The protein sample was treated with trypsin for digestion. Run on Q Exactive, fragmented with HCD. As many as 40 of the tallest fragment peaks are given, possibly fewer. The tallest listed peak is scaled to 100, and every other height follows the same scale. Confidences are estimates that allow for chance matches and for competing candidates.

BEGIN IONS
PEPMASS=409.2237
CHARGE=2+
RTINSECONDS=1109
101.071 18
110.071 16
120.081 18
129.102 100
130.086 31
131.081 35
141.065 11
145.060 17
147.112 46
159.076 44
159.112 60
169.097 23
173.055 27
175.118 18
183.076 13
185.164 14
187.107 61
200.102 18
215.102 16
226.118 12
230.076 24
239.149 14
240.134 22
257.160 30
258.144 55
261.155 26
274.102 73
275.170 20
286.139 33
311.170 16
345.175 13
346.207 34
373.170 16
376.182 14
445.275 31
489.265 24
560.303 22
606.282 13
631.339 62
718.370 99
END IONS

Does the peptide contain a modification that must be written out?
No, there is none to report.

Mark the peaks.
{"y1 +K": 147.112, "y2 +Q": 275.170, "y3 +A": 346.207, "y4 +V": 445.275, "y5 +D": 560.303, "y6 +A": 631.339, "y7 +S": 718.370, "b2 +VS": 187.107, "b3 +A": 258.144, "b4 +D": 373.170, "y1-H2O": 129.102, "y1-NH3": 130.086, "y2-H2O": 257.160, "b2-H2O": 169.097, "b3-H2O": 240.134, "a2": 159.112, "a4": 345.175, "int SA-CO": 131.081, "int SA-H2O": 141.065, "int SA": 159.076, "int AQ": 200.102, "int DV": 215.102, "int SAD": 274.102, "int ADV": 286.139, "imm. Q": 101.071}

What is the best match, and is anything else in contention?
VSADVAQK, high, 99%

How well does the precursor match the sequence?
Theoretical m/z = 409.2243, thus error = -1.6 ppm.